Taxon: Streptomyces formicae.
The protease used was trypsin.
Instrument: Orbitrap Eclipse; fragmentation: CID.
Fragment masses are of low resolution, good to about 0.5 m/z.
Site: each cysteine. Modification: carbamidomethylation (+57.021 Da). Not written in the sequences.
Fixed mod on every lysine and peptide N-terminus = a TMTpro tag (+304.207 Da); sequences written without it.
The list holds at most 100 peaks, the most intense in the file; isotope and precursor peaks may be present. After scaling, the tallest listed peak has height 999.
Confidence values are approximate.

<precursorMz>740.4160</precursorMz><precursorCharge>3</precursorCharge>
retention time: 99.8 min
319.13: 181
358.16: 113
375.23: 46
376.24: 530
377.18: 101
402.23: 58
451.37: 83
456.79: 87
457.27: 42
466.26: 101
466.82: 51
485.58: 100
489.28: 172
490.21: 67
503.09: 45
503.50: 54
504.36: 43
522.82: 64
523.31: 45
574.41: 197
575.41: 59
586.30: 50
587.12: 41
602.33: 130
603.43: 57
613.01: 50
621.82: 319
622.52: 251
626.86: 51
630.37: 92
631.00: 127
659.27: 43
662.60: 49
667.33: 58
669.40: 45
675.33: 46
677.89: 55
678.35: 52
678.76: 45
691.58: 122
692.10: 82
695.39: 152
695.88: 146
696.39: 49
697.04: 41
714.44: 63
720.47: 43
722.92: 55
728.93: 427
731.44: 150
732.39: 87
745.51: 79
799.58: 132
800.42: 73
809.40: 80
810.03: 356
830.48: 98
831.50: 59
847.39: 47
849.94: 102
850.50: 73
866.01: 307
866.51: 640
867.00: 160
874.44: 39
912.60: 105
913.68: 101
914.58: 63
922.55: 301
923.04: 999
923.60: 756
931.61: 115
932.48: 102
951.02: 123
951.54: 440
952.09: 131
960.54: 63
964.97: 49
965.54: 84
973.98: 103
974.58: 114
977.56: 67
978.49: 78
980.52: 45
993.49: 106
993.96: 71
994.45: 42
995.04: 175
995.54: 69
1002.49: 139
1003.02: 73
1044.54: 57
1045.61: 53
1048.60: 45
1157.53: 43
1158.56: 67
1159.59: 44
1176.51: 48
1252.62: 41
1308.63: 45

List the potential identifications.
VVAPGAIGSDAFVELLGSGR
Reliability: 0.99

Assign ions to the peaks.
  319.13 y3
  358.16 y4-H2O
  376.24 y4
  377.18 y4 iso1
  489.28 y5
  490.21 y5 iso1
  503.50 b2
  574.41 b3
  575.41 b3 iso1
  602.33 y6
  603.43 y6 iso1
  621.82 b11^2+
  695.39 b12^2+
  714.44 y7-NH3
  731.44 y7
  732.39 y7 iso1
  799.58 b6
  809.40 b14^2+
  830.48 y8
  831.50 y8 iso1
  849.94 y18-H2O^2+
  866.01 b15^2+
  912.60 b7
  922.55 b16^2+
  951.02 b17^2+
  960.54 y9-NH3
  977.56 y9
  995.04 b18^2+
  1048.60 y10

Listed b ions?
b2, b3, b6, b7, b11, b12, b14, b15, b16, b17 and b18.

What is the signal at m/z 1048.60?
The annotation at m/z 1048.60 is y10, which stands for the last 10 residues (AFVELLGSGR), charge 1+.